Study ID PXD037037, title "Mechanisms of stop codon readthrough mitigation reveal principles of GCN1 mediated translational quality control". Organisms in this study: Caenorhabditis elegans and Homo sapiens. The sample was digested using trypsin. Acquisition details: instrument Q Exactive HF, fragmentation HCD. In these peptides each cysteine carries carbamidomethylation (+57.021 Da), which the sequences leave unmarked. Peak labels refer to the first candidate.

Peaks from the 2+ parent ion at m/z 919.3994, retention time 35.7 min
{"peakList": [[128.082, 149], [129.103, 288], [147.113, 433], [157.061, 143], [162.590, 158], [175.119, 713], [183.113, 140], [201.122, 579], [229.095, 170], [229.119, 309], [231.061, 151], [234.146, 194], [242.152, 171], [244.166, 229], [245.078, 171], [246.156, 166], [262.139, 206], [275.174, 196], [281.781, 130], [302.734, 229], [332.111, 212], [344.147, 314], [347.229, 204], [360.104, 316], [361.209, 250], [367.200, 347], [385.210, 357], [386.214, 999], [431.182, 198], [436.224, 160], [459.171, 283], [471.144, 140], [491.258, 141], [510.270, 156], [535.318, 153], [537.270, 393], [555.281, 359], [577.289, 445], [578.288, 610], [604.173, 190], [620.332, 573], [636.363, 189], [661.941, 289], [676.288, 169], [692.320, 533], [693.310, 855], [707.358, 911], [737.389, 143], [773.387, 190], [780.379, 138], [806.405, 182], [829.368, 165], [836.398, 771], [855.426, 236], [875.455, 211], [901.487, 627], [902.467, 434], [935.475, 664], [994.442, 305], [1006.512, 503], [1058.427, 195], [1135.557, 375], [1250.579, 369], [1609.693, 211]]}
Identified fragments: 175.119 = y1; 386.214 = y3; 620.332 = y5; 707.358 = y6; 836.398 = y7; 935.475 = y8; 1006.512 = y9; 1135.557 = y10; 1250.579 = y11; 1609.693 = y14; 229.119 = b2; 344.147 = b3; 459.171 = b4; 201.122 = a2; 360.104 = internal EDD
ID: VEDDEDEAVESPHPNR (very strong)
Molecular formula: C74H112N22O33
Monoisotopic mass: 1836.7762 Da
Bond coverage: 12 of 15
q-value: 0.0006
Observed mass: 1836.784 Da
Residues whose order the peaks leave open: V1-E2, P12-H13, P14-N15